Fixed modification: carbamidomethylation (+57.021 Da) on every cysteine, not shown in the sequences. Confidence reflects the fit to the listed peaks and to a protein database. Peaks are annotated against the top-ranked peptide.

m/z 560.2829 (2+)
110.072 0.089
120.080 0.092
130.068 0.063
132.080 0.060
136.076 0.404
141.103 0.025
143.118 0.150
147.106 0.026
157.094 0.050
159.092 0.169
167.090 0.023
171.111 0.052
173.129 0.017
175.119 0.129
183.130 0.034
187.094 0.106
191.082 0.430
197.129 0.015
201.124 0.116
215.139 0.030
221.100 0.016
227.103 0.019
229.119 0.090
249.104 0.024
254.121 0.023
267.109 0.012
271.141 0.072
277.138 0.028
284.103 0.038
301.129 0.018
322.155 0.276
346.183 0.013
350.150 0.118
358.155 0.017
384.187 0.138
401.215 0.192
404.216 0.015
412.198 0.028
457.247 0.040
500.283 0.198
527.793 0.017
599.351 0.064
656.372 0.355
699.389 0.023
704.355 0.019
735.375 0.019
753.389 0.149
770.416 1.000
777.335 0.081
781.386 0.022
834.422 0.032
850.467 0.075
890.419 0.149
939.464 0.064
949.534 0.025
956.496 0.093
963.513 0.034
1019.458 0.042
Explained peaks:
- 136.08: immonium Y
- 159.09: immonium W
- 175.12: y1
- 197.13: int. VP
- 227.10: int. PE
- 271.14: int. NGV
- 301.13: int. WN
- 322.16: a2
- 350.15: b2
- 384.19: y3-NH3
- 401.22: y3
- 500.28: y4
- 599.35: y5
- 656.37: y6
- 753.39: y7-NH3
- 770.42: y7
- 939.46: y8-NH3
- 956.50: y8
Call: YWNGVVPER
Conf.: confident, 99%
Mods: none
Chemical formula: C52H74N14O14
Precursor mass error: +0.3 ppm
Share of listed intensity explained: 61%
Taxon: Homo sapiens
Order not fixed by the main ion series: P7-E8

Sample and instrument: This sample is of Homo sapiens origin. Experimental condition: material: amniotic fluid. Protein digestion was performed with trypsin. Run on Orbitrap Exploris 480.